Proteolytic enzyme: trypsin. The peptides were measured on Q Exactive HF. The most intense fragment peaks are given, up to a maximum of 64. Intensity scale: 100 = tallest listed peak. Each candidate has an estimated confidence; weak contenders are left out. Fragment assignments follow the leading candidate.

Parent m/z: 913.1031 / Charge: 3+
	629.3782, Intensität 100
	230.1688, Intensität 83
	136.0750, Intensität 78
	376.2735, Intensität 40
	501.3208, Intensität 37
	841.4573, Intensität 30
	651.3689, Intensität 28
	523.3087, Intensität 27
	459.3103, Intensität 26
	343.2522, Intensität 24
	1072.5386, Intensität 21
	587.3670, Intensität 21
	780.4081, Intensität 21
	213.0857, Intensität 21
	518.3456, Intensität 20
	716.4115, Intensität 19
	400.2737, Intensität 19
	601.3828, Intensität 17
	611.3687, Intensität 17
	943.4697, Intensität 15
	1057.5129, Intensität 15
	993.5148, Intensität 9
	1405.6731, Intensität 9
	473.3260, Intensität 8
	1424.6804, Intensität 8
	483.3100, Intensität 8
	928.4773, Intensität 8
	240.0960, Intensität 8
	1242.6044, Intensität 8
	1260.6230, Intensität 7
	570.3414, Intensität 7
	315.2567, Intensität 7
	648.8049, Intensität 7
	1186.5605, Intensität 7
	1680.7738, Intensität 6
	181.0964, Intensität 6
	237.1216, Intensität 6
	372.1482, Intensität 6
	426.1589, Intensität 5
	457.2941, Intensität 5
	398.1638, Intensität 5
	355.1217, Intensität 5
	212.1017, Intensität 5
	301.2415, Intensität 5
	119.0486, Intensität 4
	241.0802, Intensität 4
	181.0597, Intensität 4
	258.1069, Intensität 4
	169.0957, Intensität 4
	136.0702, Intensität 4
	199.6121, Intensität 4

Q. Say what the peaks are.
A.
  136.0750 immonium Y
  213.0857 int. PD
  230.1688 cleaved tag
  240.0960 int. QE-H2O
  258.1069 int. QE
  315.2567 a1
  343.2522 b1
  372.1482 int. QEN
  376.2735 y1
  400.2737 b2
  459.3103 y2-CH4SO
  473.3260 a3
  483.3100 b3-H2O
  501.3208 b3
  523.3087 y2
  587.3670 y3-CH4SO
  601.3828 a4
  611.3687 b4-H2O
  629.3782 b4
  648.8049 y8-H2O++
  651.3689 y3
  716.4115 y4-CH4SO
  780.4081 y4
  841.4573 b6
  943.4697 y5
  993.5148 y6-CH4SO
  1057.5129 y6
  1072.5386 b9
  1186.5605 y7
  1242.6044 b11-H2O
  1260.6230 b11
  1405.6731 b12-H2O
  1680.7738 b14

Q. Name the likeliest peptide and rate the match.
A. [TMT6plex]-LGTQPDSGSSTYQENYEQM[Oxidation]K[TMT6plex] [secure]

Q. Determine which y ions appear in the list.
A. y1, y2, y3, y4, y5, y6 and y7.

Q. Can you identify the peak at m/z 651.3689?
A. The ion y3 gives the peak at m/z 651.3689; it corresponds to the last 3 residues (QMK), charge 1+.

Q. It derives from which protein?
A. Methylcrotonoyl-CoA carboxylase beta chain, mitochondrial (Mccc2, Q5XIT9, Rattus norvegicus), residues 31 to 50.